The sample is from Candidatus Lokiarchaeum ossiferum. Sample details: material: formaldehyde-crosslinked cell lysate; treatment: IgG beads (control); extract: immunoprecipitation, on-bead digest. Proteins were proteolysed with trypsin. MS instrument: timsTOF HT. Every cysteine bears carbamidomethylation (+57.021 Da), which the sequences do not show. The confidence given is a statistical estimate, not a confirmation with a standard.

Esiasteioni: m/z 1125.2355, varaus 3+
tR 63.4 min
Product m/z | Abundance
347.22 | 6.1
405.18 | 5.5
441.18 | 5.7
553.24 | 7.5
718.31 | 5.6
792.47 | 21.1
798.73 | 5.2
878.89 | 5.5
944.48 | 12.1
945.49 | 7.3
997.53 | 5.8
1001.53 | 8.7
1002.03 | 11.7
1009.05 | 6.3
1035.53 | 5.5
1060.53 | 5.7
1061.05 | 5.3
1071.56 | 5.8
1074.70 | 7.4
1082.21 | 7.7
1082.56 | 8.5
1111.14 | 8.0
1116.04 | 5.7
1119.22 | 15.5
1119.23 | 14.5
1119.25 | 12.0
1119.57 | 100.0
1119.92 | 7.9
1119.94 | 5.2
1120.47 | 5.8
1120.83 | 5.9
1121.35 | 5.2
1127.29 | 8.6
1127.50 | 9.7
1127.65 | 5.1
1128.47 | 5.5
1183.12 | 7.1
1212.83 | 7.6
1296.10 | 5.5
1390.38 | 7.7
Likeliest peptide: EQQNAFYEILHLPNLNEEQRN[Deamidated]GFIQSLK
Assignment confidence: toss-up, 55%
Alternative assignments: something unlisted (toss-up, 45%)
Annotated peaks: 553.24 (b5-H2O+), 718.31 (b6+), 792.47 (y7+), 944.48 (y16++), 1061.05 (y18-NH3++), 1119.22 (precursor-H2O+++), 1119.57 (precursor-NH3+++)